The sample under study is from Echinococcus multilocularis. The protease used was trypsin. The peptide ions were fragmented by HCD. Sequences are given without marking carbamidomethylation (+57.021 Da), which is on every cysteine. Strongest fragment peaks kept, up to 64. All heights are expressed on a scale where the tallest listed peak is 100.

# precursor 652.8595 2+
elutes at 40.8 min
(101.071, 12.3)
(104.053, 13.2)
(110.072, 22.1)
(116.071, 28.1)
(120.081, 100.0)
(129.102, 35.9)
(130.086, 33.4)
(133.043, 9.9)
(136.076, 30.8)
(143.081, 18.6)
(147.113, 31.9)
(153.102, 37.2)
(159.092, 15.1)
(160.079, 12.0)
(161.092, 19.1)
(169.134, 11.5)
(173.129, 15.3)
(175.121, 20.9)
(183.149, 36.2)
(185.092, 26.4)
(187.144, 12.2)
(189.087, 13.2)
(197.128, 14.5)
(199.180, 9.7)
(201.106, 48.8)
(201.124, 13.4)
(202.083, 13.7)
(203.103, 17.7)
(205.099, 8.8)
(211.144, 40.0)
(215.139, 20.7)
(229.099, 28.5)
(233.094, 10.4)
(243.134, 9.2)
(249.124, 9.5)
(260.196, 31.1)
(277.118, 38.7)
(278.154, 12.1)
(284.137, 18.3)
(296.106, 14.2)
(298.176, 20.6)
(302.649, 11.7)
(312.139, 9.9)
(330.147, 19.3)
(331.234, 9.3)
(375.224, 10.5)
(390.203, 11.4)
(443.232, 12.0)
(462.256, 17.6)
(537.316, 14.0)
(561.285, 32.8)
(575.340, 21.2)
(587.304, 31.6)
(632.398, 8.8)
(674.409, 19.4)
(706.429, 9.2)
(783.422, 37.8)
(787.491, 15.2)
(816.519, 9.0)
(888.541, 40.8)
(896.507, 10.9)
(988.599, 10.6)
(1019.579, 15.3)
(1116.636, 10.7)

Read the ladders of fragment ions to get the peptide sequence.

Precursor m/z 652.8595 at 2+ works out to 1303.704 Da neutral mass.

y-ion series, C-terminus onward, starting at 19.018 (water plus a proton):
y1 147.113: +128.095 = K
y2 260.196: +113.083 = L/I
y3 375.224: +115.028 = D
y4 462.256: +87.032 = S
y5 575.340: +113.084 = L/I
y6 674.409: +99.069 = V
y7 787.491: +113.082 = L/I
y8 888.541: +101.050 = T
y9 1019.579: +131.038 = M
y10 1116.636: +97.057 = P
What is left from the last y ion to MH+: 188.08 = a gap (could be G + M, or S + T, in either order)

Together the steps give [gap 188.08]PMTLVLSDLK, with each open stretch written as its mass. Each L may be isoleucine.

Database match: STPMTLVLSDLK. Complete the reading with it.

188.08: ST, 188.080 by calculation
Its calculated mass is 1303.706 Da, and the precursor gives 1303.704.

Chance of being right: 0.99
Peaks accounted for:
Imm-M: 104.053
y1-H2O: 129.102
y1-NH3: 130.086
y1: 147.113
a2: 161.092
b2: 189.087
y2: 260.196
int(TPM-H2O): 312.139
int(TPM): 330.147
y3: 375.224
int(PMTL): 443.232
y4: 462.256
y5: 575.340
y6: 674.409
y7: 787.491
y8: 888.541
y9: 1019.579
y10: 1116.636